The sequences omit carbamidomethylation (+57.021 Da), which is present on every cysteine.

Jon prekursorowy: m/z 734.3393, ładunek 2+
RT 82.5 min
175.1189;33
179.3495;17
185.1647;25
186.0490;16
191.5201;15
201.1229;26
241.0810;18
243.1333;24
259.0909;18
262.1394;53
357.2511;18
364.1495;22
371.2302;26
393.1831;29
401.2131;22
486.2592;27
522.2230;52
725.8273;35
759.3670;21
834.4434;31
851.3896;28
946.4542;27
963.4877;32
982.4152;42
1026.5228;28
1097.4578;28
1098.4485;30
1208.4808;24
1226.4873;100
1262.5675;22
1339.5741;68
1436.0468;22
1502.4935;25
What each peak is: y2 +DK 262.1394, y3 +M 393.1831, y4 +E 522.2230, y7 +SLE 851.3896, y8 +M 982.4152, y9 +D 1097.4578, y10 +E 1226.4873, y11 +L 1339.5741, b3 +KLE 371.2302, b4 +D 486.2592, b8 946.4542, y10-H2O 1208.4808, prec-NH3 2+ 725.8273, SL internal 201.1229, EE-H2O internal 241.0810, LE internal 243.1333, EE internal 259.0909
Likeliest peptide: KLEDMSLEEMDK (very high, 99%)
Monoisotopic mass: 1466.6633 Da | Precursor error: +0.5 ppm | Intensity explained: 62% | Bonds covered: 8 of 11 | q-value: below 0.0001 | Protein: Nucleoside triphosphate pyrophosphohydrolase (aq_342, O66673) | Residues: 231-242 | Taxon: Aquifex aeolicus | Precursor neutral mass: 1466.664 Da

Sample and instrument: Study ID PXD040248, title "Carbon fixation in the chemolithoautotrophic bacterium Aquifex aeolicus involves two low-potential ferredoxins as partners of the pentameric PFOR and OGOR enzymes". Species sampled: Aquifex aeolicus. Sample conditions: strain: VF5; material: cells; medium: SME mineral medium with thiosulfate under H2/CO2; time: late exponential phase; extract: total protein extract (5% SDS), S-Trap digestion. Digestion protease: trypsin. Setup: Q Exactive, HCD.